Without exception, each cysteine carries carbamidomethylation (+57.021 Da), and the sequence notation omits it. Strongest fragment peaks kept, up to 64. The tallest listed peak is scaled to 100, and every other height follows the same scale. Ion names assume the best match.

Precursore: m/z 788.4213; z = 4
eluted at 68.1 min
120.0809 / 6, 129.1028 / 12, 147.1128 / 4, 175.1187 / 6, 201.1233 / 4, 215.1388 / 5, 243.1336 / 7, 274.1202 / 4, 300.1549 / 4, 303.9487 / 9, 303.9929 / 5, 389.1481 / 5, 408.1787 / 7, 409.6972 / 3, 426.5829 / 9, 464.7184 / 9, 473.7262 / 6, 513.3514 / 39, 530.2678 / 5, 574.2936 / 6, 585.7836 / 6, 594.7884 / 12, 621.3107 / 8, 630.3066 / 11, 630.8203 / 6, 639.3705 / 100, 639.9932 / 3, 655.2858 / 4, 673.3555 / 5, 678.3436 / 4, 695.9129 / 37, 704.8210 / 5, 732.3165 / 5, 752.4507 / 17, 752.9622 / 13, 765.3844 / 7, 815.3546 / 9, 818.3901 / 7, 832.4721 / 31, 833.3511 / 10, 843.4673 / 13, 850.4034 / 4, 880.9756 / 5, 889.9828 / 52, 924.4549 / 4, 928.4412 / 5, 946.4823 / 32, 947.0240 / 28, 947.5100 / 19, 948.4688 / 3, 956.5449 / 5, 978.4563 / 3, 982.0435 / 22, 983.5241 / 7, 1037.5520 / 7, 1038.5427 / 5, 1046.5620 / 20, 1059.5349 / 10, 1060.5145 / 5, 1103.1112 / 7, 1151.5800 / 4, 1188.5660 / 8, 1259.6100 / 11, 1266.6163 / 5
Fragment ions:
175.1187 y1 +R
513.3514 y4 +KPL
639.3705 y11++
426.5829 y11+++
695.9129 y12++ +L
752.4507 y13++ +I
832.4721 y14++ +C
889.9828 y15++ +D
982.0435 y17++ +AL
1046.5620 y18++ +E
1103.1112 y19++ +L
732.3165 b8
473.7262 b10++ +TL
1059.5349 b11 +L
530.2678 b11++
1188.5660 b12 +E
594.7884 b12++
1259.6100 b13 +A
630.3066 b13++
880.9756 y15-H2O++
1037.5520 y18-H2O++
815.3546 b9-H2O
408.1787 b9-H2O++
928.4412 b10-H2O
464.7184 b10-H2O++
585.7836 b12-H2O++
621.3107 b13-H2O++
678.3436 b14-NH3++
215.1388 internal-TL
243.1336 internal-LE
274.1202 internal-CI
300.1549 internal-ALD
389.1481 internal-LDC
Best match: KDGN[Deamidated]ASGTTLLEALDCILPPTRPTDKPLR (more likely than not)
Measured neutral mass: 3149.656 Da

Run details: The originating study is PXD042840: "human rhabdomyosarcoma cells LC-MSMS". Species of origin: Homo sapiens. Sample details: strain: RD cell line; EV-A71 strain H; material: cells; medium: DMEM with 2% FBS; treatment: EV-A71 infection + vehicle (PBS); dose: MOI 0.01; time: 24 h. Protease: trypsin. Mass spectrometer: Q Exactive HF. Fragmentation method: HCD.